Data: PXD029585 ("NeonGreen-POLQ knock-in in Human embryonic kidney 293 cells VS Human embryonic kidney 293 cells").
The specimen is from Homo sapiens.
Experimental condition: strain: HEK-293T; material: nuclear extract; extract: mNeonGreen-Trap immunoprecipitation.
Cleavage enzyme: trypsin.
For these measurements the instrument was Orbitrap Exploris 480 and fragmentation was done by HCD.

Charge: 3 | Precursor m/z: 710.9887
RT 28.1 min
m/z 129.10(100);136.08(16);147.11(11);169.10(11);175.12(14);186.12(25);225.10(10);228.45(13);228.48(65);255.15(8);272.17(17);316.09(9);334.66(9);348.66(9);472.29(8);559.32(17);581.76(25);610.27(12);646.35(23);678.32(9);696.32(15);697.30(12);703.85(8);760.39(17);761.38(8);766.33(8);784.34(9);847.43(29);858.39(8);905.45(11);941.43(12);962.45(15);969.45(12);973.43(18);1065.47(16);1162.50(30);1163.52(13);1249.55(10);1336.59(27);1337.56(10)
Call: GKPM(ox)EHVSSPCDSNSSSLPR
Match confidence: 99%
PTMs: oxidation on M4
Molecular formula: C85H139N27O33S2
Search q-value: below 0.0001
Source protein: PWWP domain-containing DNA repair factor 3A (PWWP3A, Q2TAK8)
Precursor neutral mass: 2129.944 Da
Marked peaks: y1 175.12, y2 272.17, y4 472.29, y5 559.32, y6 646.35, y7 760.39, y8 847.43, y9 962.45, y10 1065.47, y11 1162.50, y11 2+ 581.76, y12 1249.55, y13 1336.59, y18 2+ 973.43, b2 186.12, b6 696.32, b6 2+ 348.66, b9 969.45, y2-NH3 255.15, y18-CH4SO 2+ 941.43, b2-NH3 169.10, b6-H2O 678.32, b9-CH4SO 905.45, int PCD 316.09, int PM(ox)EHV 610.27, int PM(ox)EHVS 697.30